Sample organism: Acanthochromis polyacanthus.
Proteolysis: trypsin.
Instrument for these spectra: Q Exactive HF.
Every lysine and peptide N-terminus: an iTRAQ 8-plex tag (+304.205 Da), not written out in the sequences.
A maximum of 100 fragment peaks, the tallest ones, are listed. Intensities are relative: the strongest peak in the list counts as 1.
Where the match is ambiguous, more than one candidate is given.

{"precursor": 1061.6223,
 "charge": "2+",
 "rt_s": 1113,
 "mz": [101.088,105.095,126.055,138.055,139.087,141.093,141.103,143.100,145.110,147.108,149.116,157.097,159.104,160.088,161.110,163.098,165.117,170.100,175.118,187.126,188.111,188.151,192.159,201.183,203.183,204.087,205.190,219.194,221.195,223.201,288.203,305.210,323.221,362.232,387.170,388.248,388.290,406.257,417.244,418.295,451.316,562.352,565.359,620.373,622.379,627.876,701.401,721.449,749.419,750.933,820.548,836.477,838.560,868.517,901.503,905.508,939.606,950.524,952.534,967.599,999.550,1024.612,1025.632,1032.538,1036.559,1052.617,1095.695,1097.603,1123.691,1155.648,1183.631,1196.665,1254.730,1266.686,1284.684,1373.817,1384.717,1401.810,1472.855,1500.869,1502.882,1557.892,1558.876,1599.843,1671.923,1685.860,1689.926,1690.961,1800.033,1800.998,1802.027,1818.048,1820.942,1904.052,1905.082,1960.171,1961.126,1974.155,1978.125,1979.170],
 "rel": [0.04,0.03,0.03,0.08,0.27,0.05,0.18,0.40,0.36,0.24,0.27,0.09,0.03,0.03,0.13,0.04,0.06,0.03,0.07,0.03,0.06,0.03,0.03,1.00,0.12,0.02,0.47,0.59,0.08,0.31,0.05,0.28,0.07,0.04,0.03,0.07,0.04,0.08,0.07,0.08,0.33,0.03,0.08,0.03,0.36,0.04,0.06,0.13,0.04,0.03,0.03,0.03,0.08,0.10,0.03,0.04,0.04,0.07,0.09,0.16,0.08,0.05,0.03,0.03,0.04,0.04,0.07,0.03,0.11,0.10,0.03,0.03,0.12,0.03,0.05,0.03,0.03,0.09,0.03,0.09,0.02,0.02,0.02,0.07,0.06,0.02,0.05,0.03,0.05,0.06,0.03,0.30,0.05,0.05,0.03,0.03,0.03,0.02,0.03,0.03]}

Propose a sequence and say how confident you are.
TKEGVMFVGNK
Est. probability: 0.99

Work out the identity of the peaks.
451.316 = y1; 565.359 = y2; 622.379 = y3; 721.449 = y4; 868.517 = y5; 999.550 = y6; 1155.648 = y8; 1284.684 = y9; 406.257 = b1; 838.560 = b2; 967.599 = b3; 1024.612 = b4; 1123.691 = b5; 562.352 = b5 2+; 1254.730 = b6; 627.876 = b6 2+; 1401.810 = b7; 701.401 = b7 2+; 1500.869 = b8; 750.933 = b8 2+; 1557.892 = b9; 1671.923 = b10; 836.477 = b10 2+; 1266.686 = y9-H2O; 820.548 = b2-H2O; 939.606 = a3; 1095.695 = a5; 1052.617 = parent-H2O 2+; 305.210 = whole tag

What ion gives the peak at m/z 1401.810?
The signal at m/z 1401.810 corresponds to b7, namely the first 7 residues (TKEGVMF), charge 1+.

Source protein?
Beta-synuclein (A0A3Q1EPJ9), residues 75 to 85 (not unique: other genes encoding it, 1).

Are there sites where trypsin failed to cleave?
Missed cleavages: 1; C-terminal to K2.